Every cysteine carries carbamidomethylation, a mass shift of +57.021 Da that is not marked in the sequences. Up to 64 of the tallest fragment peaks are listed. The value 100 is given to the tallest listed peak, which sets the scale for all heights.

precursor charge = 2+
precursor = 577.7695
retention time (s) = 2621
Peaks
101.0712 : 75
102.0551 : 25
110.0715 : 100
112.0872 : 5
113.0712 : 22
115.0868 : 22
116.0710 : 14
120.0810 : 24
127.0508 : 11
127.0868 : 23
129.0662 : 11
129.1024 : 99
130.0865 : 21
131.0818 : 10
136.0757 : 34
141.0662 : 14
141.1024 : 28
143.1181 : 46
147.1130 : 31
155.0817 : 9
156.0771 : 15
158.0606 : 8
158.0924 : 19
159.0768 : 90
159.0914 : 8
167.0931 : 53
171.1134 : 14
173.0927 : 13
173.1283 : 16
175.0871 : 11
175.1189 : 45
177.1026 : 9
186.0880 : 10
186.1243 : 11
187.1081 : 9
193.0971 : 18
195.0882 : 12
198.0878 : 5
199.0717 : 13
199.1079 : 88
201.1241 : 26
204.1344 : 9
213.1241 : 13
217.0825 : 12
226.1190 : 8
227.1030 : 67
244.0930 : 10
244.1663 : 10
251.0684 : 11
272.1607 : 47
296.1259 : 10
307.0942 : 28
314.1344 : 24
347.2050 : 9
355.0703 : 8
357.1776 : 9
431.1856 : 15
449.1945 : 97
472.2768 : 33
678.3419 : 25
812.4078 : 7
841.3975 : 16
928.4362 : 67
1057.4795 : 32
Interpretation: PESYTTEATR
Chance of being right: 99%
Calculated monoisotopic mass: 1153.5251 Da
Explained intensity: 28%
Protein's organism: Homo sapiens
Neutral mass: 1153.524 Da
Fragment annotation: 102.0551 (E immonium), 112.0872 (R-NH3 immonium), 136.0757 (Y immonium), 158.0924 (y1-NH3), 175.1189 (y1), 199.1079 (a2), 227.1030 (b2), 296.1259 (b3-H2O), 314.1344 (b3), 347.2050 (y3), 678.3419 (y6), 841.3975 (y7), 928.4362 (y8), 1057.4795 (y9)

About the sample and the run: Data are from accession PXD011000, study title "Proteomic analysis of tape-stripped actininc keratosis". Sample organism: Homo sapiens. Sample details: material: skin stratum corneum (tape strip); clinical group: actinic keratosis lesion. Enzymatic digestion was performed using trypsin. The peptide ions were fragmented by HCD; the mass spectrometer was Q Exactive.